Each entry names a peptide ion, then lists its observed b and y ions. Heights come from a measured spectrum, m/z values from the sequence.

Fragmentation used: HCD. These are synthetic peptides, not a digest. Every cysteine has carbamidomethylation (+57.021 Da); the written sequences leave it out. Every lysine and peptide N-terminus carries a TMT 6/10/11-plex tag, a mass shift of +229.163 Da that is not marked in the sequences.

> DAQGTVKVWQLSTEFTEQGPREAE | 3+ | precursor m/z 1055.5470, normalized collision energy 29
629.3820,100 "b8++" / 345.1971,96 "b1+" / 579.8478,89 "b7++" / 786.4509,80 "b10++" / 722.4216,61 "b9++" / 842.9930,54 "b11++"
1480.6550,33 "y13+" / 544.2928,30 "b3+" / 658.3155,30 "y6+" / 886.5090,28 "b12++" / 416.2343,26 "b2+" / 1001.5541,24 "b14++"
601.2940,22 "y5+" / 702.3620,22 "b5+" / 1163.5327,22 "y10+" / 1016.4644,17 "y9+" / 801.4304,15 "b6+" / 1182.6053,13 "y18++"
1393.6230,13 "y12+" / 1292.5753,11 "y11+" / 915.4166,9 "y8+" / 937.0328,9 "b13++" / 1593.7391,9 "y14+"

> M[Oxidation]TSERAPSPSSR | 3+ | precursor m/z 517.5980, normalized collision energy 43
630.3206,100 "y6+" / 537.2703,82 "y10++" / 175.1190,63 "y1+" / 446.2358,37 "y4+" / 701.3577,37 "y7+" / 429.2330,25 "y8++"
533.2678,22 "y5+" / 587.7942,20 "y11++" / 493.7543,8 "y9++" / 223.6215,7 "y4++" / 262.1510,6 "y2+" / 315.6639,5 "y6++"
349.1830,5 "y3+" / 553.2791,4 "b8++" / 377.2056,3 "b1+" / 425.7181,3 "b5++" / 478.2533,3 "b2+" / 565.2853,3 "b3+"
461.2367,2 "b6++" / 645.3215,2 "b10++" / 694.3279,2 "b4+"

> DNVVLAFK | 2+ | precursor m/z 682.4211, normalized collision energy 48
459.2401,100 "b2+" / 558.3085,71 "b3+" / 345.1971,65 "b1+" / 657.3769,42 "b4+" / 376.2757,29 "y1+" / 523.3442,19 "y2+"
594.3813,17 "y3+" / 770.4610,13 "b5+" / 707.4653,9 "y4+" / 841.4981,4 "b6+" / 806.5338,3 "y5+"

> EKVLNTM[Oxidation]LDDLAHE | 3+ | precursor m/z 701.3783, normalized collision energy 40
285.1194,100 "y2+" / 572.3605,47 "b6++" / 521.8367,38 "b5++" / 817.4472,29 "b10++" / 464.8152,28 "b4++" / 408.2732,20 "b3++"
356.1565,17 "y3+" / 645.8782,16 "b7++" / 358.7390,11 "b2++" / 702.4203,9 "b8++" / 759.9337,8 "b9++" / 359.2128,7 "b1+"
716.4707,5 "b2+" / 815.5391,5 "b3+" / 1042.6661,5 "b5+" / 469.2405,4 "y4+" / 928.6232,4 "b4+" / 148.0604,3 "y1+"
584.2675,3 "y5+" / 1143.7137,2 "b6+"

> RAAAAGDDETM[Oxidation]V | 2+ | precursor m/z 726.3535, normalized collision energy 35
479.2512,100 "b8++" / 421.7377,60 "b7++" / 594.2963,55 "b10++" / 543.7725,49 "b9++" / 265.1216,21 "y2+" / 957.4951,21 "b8+"
667.8140,20 "b11++" / 1086.5377,15 "b9+" / 842.4682,11 "b7+" / 1187.5854,8 "b10+" / 366.1693,7 "y3+" / 599.3827,5 "b4+"
386.2713,4 "b1+" / 670.4198,4 "b5+" / 528.3455,3 "b3+" / 364.2242,2 "b6++" / 457.3084,2 "b2+" / 727.4412,2 "b6+"
118.0863,1 "y1+"

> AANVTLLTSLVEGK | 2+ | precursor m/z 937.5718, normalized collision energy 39
433.2972,100 "y2+" / 486.2874,93 "b3+" / 301.2073,67 "b1+" / 372.2444,52 "b2+" / 686.4034,50 "b5+" / 585.3558,49 "b4+"
562.3398,48 "y3+" / 799.4875,38 "b6+" / 376.2757,33 "y1+" / 661.4082,26 "y4+" / 912.5716,26 "b7+" / 962.5720,26 "y7+"
861.5243,20 "y6+" / 1075.6560,18 "y8+" / 774.4922,13 "y5+" / 1013.6193,11 "b8+" / 1289.7878,10 "y10+" / 1188.7401,8 "y9+"
1100.6512,5 "b9+" / 1312.8037,4 "b11+" / 1213.7354,3 "b10+" / 1388.8562,2 "y11+" / 1441.8463,1 "b12+" / 1502.8992,1 "y12+"

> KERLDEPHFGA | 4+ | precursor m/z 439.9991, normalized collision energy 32
367.5658,100 "b5+++" / 442.9309,99 "b7+++" / 488.6172,61 "b8+++" / 410.5800,49 "b6+++" / 550.8450,41 "b5++" / 663.8927,34 "b7++"
615.3663,25 "b6++" / 147.0764,11 "y2+" / 294.1448,11 "y3+" / 358.7390,4 "b2++" / 528.2565,4 "y5+" / 291.5288,3 "b3+++"
431.2037,3 "y4+" / 436.7896,3 "b3++" / 732.4222,3 "b8++" / 294.2177,2 "b1++" / 493.3316,1 "b4++"

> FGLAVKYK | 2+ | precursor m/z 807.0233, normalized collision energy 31
1236.8080,100 "y7+" / 896.5970,89 "y3+" / 376.2757,84 "y1+" / 619.3891,82 "b7++" / 1066.7025,82 "y5+" / 547.3442,77 "b3+"
377.2386,75 "b1+" / 1237.7709,75 "b7+" / 717.4497,72 "b5+" / 995.6653,69 "y4+" / 539.3391,65 "y2+" / 1074.7075,65 "b6+"
618.3813,63 "b4+" / 618.9077,55 "y7++" / 537.8574,41 "b6++" / 434.2601,36 "b2+" / 1179.7865,20 "y6+" / 533.8549,16 "y5++"
590.3969,16 "y6++"

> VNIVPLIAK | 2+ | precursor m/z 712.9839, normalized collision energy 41
443.2816,100 "b2+" / 770.5338,99 "y5+" / 556.3656,89 "b3+" / 655.4340,61 "b4+" / 447.3128,46 "y2+" / 329.2386,37 "b1+"
376.2757,36 "y1+" / 560.3969,26 "y3+" / 869.6022,15 "y6+" / 865.5709,9 "b6+" / 673.4810,8 "y4+" / 1096.7291,5 "y8+"
752.4868,4 "b5+" / 978.6549,4 "b7+" / 982.6862,3 "y7+" / 1049.6920,2 "b8+"

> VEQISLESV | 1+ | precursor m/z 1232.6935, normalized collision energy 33
586.3398,100 "b3+" / 699.4238,64 "b4+" / 786.4559,60 "b5+" / 1028.5825,47 "b7+" / 458.2812,46 "b2+" / 899.5400,31 "b6+"
329.2386,24 "b1+" / 1115.6146,15 "b8+" / 334.1609,1 "y3+"

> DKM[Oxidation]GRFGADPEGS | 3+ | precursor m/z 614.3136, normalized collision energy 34
389.1667,100 "y4+" / 726.8871,86 "b9++" / 163.0713,71 "y2+" / 106.0499,43 "y1+" / 345.1971,29 "b1+" / 839.9348,14 "b11++"

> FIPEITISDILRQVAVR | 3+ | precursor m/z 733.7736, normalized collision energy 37
855.4991,100 "y15++" / 377.2386,91 "b1+" / 490.3227,81 "b2+" / 477.8140,76 "y8++" / 175.1190,63 "y1+" / 716.4180,58 "b4+"
829.5021,22 "b5+" / 912.0411,22 "y16++" / 742.4514,20 "y13++" / 930.5498,19 "b6+" / 572.3515,17 "y5+" / 963.5667,16 "b15++"
1245.6929,13 "b9+" / 1013.1010,12 "b16++" / 954.6207,10 "y8+" / 345.2245,8 "y3+" / 928.0482,8 "b14++" / 728.4526,7 "y6+"
444.2929,6 "y4+" / 685.9094,6 "y12++" / 878.5140,6 "b13++" / 535.3275,5 "y9++" / 806.9727,5 "y14++" / 814.4847,5 "b12++"
274.1874,4 "y2+" / 635.3855,4 "y11++" / 1156.6797,4 "y10+" / 421.2720,3 "y7++" / 578.8435,3 "y10++" / 1043.6338,3 "b7+"
1069.6477,3 "y9+" / 1370.8114,3 "y12+" / 1709.9908,3 "y15+" / 364.7299,2 "y6++" / 841.5366,2 "y7+" / 1269.7638,2 "y11+"
1130.6659,1 "b8+"